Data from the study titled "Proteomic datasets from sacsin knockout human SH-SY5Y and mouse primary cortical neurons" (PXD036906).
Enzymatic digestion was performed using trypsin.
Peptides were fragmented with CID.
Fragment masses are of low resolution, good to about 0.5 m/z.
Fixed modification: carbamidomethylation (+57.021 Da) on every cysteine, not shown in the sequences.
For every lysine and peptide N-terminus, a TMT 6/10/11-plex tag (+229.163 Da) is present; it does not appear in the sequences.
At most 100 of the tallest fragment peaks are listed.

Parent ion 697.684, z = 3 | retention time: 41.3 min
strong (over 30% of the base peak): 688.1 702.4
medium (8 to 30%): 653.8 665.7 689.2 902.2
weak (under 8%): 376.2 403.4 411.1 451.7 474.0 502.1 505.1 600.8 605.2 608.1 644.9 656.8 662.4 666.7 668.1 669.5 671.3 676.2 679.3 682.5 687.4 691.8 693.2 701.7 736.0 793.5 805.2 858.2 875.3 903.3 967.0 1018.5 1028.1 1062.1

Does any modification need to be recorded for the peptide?
No reportable modification.

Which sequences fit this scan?
GGGTADPPFCPHYEK [confident, 99%]

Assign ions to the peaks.
* 376.2 = y1
* 451.7 = y5^2
* 502.1 = b4
* 505.1 = y2
* 605.2 = y7^2
* 644.9 = y8-18^2
* 653.8 = y8^2
* 668.1 = y3
* 688.1 = b6
* 689.2 = b6 13C
* 693.2 = y9-18^2
* 702.4 = y9^2
* 902.2 = y5
* 903.3 = y5 13C

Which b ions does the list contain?
b4 and b6.

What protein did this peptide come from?
Ephrin-B3 (Efnb3, O35393), residues 299 to 313.